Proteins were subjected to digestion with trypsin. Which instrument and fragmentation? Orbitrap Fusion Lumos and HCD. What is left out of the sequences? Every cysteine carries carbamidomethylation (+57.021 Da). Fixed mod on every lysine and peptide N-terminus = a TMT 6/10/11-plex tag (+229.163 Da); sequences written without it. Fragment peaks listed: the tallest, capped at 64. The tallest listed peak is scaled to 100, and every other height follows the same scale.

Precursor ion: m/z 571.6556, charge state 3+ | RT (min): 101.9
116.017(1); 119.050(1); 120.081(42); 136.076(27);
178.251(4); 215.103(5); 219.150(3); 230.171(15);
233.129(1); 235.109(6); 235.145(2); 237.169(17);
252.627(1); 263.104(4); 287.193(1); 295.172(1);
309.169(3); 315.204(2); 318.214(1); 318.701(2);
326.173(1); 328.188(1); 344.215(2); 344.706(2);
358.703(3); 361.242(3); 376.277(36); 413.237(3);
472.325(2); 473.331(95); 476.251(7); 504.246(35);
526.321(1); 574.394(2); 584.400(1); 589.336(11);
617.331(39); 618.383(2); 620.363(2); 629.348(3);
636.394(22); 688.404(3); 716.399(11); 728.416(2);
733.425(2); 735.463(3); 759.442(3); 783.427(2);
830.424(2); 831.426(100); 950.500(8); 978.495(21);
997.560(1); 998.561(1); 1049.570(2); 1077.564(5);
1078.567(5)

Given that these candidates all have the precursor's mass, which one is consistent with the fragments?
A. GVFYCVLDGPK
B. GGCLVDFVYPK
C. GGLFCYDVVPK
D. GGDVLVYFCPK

Answer: B

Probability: 0.99
Fragment annotation: 120.081 imm(F), 136.076 imm(Y), 215.103 internal VD, 230.171 whole tag, 235.109 internal DF-CO, 237.169 y2^2, 263.104 internal DF, 287.193 b1, 318.701 y3^2, 328.188 internal LVD, 344.215 b2, 376.277 y1, 473.331 y2, 476.251 a3, 504.246 b3, 589.336 a4, 617.331 b4, 618.383 y3-H2O, 636.394 y3, 688.404 a5, 716.399 b5, 735.463 y4, 831.426 b6, 950.500 a7, 978.495 b7, 997.560 y6, 998.561 y6 iso1, 1049.570 a8, 1077.564 b8, 1078.567 b8 iso1